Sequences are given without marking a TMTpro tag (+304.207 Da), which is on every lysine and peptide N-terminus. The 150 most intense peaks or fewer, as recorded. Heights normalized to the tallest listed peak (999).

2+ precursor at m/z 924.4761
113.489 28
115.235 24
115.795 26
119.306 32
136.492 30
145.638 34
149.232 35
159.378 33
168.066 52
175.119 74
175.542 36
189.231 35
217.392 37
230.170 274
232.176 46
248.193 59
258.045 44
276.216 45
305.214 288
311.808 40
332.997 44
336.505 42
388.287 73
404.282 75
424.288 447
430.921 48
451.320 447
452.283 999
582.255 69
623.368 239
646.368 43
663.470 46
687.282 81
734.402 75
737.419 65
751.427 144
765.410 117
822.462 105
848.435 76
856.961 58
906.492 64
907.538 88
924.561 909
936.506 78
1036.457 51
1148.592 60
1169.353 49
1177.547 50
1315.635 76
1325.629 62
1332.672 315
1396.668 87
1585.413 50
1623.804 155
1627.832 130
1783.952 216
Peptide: FPSEM(+15.99)NAQGDK
Chance of being right: 0.99
Elemental formula: C67[13C]14H128N16[15N]4O26S
Monoisotopic mass: 1846.9380 Da
Residues the ladder does not order: P2-E4, G9-D10
Annotated peaks: {"451.320": "y1 +K", "623.368": "y3 +GD", "751.427": "y4 +Q", "822.462": "y5 +A", "936.506": "y6 +N", "1396.668": "y10", "452.283": "b1 +F", "765.410": "b4 +PSE", "734.402": "y4-NH3", "1148.592": "y8-CH4SO", "1332.672": "y10-CH4SO", "424.288": "a1", "737.419": "a4", "305.214": "intact tag"}

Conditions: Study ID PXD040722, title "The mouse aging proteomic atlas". Sample source (organism): Mus musculus. Recorded for this sample: strain: C57BL/6J; genotype: wild type; mixed in run: ages 6, 15, 24 and 30 months. Proteins were subjected to digestion with trypsin. The spectra were recorded on Orbitrap Fusion Lumos.